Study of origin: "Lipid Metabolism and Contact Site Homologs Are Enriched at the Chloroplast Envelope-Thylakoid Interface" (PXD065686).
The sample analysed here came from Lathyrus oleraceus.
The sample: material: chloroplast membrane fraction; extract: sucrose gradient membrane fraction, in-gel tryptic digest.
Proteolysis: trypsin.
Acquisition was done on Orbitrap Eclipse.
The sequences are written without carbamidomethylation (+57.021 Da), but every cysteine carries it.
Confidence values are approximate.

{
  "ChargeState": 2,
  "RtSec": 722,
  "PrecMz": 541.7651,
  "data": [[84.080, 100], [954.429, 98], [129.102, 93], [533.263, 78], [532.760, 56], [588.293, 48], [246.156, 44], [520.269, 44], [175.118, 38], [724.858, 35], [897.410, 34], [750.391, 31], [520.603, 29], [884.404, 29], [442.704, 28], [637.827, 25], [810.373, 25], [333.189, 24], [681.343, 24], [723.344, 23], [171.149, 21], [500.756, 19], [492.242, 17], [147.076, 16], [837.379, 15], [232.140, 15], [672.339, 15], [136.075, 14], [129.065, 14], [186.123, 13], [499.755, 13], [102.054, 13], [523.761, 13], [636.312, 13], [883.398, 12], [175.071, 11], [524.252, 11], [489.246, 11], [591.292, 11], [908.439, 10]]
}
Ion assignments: 175.12 = y1; 246.16 = y2; 489.25 = y4; 636.31 = y5; 723.34 = y6; 810.37 = y7; 897.41 = y8; 954.43 = y9; 186.12 = b2; 837.38 = b8; 532.76 = p-H2O^2; 84.08 = immonium K-NH3; 102.05 = immonium E
Interpretation: KGSSSFNEAR
Confidence: 0.99
Mods: none
Precursor mass error: +0.4 ppm
Matched intensity: 41%
Bond coverage: 8 of 9
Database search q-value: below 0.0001
Stretches of unproven order: N7-E8